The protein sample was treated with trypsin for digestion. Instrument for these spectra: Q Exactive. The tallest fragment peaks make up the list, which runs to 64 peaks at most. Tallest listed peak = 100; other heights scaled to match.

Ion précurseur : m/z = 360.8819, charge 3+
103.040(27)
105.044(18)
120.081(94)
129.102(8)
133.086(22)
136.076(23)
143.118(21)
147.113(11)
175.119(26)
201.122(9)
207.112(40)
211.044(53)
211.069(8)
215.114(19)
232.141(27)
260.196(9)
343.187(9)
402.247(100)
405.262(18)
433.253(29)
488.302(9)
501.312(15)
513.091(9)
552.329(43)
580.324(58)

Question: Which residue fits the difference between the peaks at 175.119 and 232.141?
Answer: The interval measures 57.022 and matches glycine (G), residue mass 57.021.

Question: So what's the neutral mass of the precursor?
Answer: First m/z − 1.00728, then × 3: 1079.624 Da.

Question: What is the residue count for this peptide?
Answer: Residue count: 9.

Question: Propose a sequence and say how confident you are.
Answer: RIYFVGLGR
Chance of being right: 0.99
Other possibilities: none

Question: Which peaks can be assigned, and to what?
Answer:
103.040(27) ?
105.044(18) ?
120.081(94) immonium F
129.102(8) ?
133.086(22) ?
136.076(23) immonium Y
143.118(21) ?
147.113(11) ?
175.119(26) y1
201.122(9) ?
207.112(40) ?
211.044(53) ?
211.069(8) ?
215.114(19) y2-NH3
232.141(27) y2
260.196(9) ?
343.187(9) ?
402.247(100) y4
405.262(18) a3
433.253(29) b3
488.302(9) ?
501.312(15) y5
513.091(9) ?
552.329(43) a4
580.324(58) b4

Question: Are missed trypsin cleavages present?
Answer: Yes, 1; the enzyme did not cut after R1.

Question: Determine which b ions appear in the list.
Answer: b3 and b4.